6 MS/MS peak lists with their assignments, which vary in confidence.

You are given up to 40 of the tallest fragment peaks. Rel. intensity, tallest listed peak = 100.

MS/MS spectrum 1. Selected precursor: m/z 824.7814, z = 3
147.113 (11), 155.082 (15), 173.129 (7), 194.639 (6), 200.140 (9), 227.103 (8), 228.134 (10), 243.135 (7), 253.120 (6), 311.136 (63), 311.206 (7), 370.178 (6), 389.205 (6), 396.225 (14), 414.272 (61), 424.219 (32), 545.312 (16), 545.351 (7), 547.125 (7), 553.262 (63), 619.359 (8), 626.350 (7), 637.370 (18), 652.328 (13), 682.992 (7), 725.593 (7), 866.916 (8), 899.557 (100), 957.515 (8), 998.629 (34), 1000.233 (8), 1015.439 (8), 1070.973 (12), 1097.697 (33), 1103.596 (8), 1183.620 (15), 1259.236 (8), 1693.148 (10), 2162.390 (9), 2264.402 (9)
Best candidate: GPAIGGALPGISIQGPEGNLQMPGIK
Estimated probability: 0.90
Modified residues: none
Formula: C109H182N30O33S
Mass error: +0.7 ppm
Bonds covered: 8 of 25
Organism: Mus musculus
Assignments: y1 147.113 | b2 155.082 | internal IGG 228.134 | b5 396.225 | y4 414.272 | y5 545.312 | b8-H2O 619.359 | b8 637.370 | y9 957.515 | y11 1183.620

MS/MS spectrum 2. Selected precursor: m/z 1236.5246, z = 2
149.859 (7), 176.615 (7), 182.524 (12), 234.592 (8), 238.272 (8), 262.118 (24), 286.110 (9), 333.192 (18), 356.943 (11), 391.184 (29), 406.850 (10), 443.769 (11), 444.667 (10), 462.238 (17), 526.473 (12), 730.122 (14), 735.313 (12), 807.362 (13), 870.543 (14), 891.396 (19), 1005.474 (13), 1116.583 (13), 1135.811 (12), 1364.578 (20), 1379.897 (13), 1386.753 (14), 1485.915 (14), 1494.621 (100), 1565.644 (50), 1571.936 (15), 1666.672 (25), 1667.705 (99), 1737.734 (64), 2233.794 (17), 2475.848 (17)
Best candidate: GFGVENMATAMDEDLEEELDEK
Estimated probability: 0.90
Modified residues: none
Formula: C102H158N24O43S2
Mass error: -0.4 ppm
Bonds covered: 7 of 21
Organism: Mus musculus
Assignments: b3 262.118 | y3 391.184 | b7 735.313 | y7 891.396 | y12 1494.621 | y13 1565.644 | y14 1666.672 | y15 1737.734

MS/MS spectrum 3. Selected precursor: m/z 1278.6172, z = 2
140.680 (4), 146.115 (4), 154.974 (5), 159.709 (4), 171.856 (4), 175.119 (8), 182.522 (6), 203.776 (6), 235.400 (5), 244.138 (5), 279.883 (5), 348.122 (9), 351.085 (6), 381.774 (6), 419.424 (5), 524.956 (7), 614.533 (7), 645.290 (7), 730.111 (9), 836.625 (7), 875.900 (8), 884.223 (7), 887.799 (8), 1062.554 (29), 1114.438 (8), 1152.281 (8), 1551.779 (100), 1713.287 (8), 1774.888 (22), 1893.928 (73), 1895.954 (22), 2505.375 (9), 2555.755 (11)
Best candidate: MSEITTPSSAPYTQPLSSNEIFR
Estimated probability: 0.60
Assignments: y1 175.119 | b3 348.122 | b6-H2O 645.290 | y9 1062.554 | y13 1551.779 | y17 1893.928

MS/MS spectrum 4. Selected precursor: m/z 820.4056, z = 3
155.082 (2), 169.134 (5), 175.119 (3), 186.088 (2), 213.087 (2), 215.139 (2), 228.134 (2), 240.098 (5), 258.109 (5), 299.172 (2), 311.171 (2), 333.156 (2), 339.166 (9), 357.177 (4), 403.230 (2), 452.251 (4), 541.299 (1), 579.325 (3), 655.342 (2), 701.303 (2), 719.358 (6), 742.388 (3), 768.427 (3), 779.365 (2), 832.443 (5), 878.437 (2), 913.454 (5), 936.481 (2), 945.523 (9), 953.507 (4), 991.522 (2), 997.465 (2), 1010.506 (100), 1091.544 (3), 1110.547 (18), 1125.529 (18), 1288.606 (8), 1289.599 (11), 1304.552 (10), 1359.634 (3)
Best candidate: EQVLANLANFAYDPGNYQYLR
Estimated probability: 0.99
Modified residues: none
Formula: C112H163N29O34
Mass error: +1.3 ppm
Bonds covered: 14 of 20
Organism: Mus musculus
Assignments: internal PG 155.082 | y1 175.119 | internal AN 186.088 | internal DP 213.087 | internal QV 228.134 | b2-H2O 240.098 | b2 258.109 | internal LAN 299.172 | internal ANF 333.156 | b3-H2O 339.166 | b3 357.177 | b4-H2O 452.251 | b5 541.299 | y4 579.325 | b6 655.342 | y5 742.388 | b7 768.427 | y7 913.454 | b9-NH3 936.481 | b9 953.507 | y8 1010.506 | y9 1125.529 | y10 1288.606 | y10 isotope 1289.599 | y11 1359.634

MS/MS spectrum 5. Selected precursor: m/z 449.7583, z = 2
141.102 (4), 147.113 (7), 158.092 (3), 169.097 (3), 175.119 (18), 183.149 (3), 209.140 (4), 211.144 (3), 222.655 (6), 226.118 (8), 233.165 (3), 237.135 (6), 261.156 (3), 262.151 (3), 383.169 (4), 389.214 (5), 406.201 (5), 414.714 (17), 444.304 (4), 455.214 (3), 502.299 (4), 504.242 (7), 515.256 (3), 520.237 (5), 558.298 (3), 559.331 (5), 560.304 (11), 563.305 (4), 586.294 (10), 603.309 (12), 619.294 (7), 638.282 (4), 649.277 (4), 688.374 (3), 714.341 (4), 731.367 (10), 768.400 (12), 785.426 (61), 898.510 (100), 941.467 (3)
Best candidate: LPEDIRR
Estimated probability: 0.98
Modified residues: none
Formula: C38H67N13O12
Mass error: -1.3 ppm
Bonds covered: 5 of 6
Organism: Mus musculus
Assignments: y1-NH3 158.092 | y1 175.119 | a2 183.149 | b2 211.144 | y3 444.304 | b4 455.214 | y4 559.331 | y5 688.374 | y6-NH3 768.400 | y6 785.426 | precursor 898.510

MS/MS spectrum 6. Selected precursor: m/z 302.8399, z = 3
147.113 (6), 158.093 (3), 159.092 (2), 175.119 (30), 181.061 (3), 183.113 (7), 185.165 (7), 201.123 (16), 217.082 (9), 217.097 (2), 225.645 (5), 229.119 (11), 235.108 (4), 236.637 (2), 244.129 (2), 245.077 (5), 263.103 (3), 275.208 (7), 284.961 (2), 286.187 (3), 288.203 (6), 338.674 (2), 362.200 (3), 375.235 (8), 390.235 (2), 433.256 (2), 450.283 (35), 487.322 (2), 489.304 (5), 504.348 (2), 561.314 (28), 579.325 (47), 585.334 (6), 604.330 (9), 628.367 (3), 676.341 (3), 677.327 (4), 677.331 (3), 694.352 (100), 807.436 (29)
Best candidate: LVDEKFR
Estimated probability: 0.98
Modified residues: none
Formula: C41H67N11O12
Mass error: +0.9 ppm
Bonds covered: 4 of 6
Organism: Mus musculus
Assignments: y1-NH3 158.093 | y1 175.119 | a2 185.165 | internal DE-CO 217.082 | y3 2+ 225.645 | internal DE 245.077 | y5-H2O 2+ 338.674 | y3-NH3 433.256 | y3 450.283 | y4-H2O 561.314 | y4 579.325 | y5-H2O 676.341 | y5-NH3 677.327 | y5 694.352

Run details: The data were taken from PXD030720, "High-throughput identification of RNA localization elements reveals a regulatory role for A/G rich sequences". Sample: Mus musculus. The peptides result from digestion with trypsin. What were the spectra measured on? Q Exactive HF. These are deconvoluted peaks, so an ion of higher charge, the precursor included, can appear at its 1+ m/z.